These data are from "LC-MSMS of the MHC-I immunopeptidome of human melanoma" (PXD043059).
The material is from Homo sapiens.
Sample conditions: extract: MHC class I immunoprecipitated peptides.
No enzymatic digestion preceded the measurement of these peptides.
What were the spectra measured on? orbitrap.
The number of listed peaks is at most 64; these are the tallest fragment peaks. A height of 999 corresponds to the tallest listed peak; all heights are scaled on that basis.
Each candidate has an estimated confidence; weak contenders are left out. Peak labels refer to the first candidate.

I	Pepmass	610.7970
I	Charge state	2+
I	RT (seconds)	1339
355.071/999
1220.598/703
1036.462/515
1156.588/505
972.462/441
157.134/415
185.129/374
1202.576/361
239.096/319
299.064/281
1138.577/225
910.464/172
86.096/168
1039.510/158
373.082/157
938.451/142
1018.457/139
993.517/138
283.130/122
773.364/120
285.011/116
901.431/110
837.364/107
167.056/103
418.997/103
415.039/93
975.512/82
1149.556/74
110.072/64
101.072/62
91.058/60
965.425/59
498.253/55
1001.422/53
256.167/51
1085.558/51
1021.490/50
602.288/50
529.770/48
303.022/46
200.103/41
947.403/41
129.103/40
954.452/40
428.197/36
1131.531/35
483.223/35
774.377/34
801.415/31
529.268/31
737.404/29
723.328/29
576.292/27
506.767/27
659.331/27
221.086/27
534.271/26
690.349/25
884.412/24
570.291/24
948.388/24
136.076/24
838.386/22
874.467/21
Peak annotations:
  283.130 y2
  576.292 y4
  723.328 y5
  837.364 y6
  965.425 y7
  483.223 y7++
  1036.462 y8
  1149.556 y9
  185.129 b2
  256.167 b3
  801.415 b7
  938.451 b8
  1039.510 b9
  659.331 y5-CH4SO
  901.431 y7-CH4SO
  947.403 y7-H2O
  948.388 y7-NH3
  972.462 y8-CH4SO
  1018.457 y8-H2O
  1085.558 y9-CH4SO
  1131.531 y9-H2O
  737.404 b7-CH4SO
  874.467 b8-CH4SO
  975.512 b9-CH4SO
  1021.490 b9-H2O
  157.134 a2
  602.288 p-NH3++
  86.096 imm. L/I
  101.072 imm. Q
  110.072 imm. H
  136.076 imm. Y
Proposed peptide: ALAQNM[Oxidation]RHTY [almost certain, 99%]
PTMs: oxidation on M6; Molecular formula: C51H81N17O16S; Theoretical neutral mass: 1219.5768 Da; Mass error: +2.2 ppm; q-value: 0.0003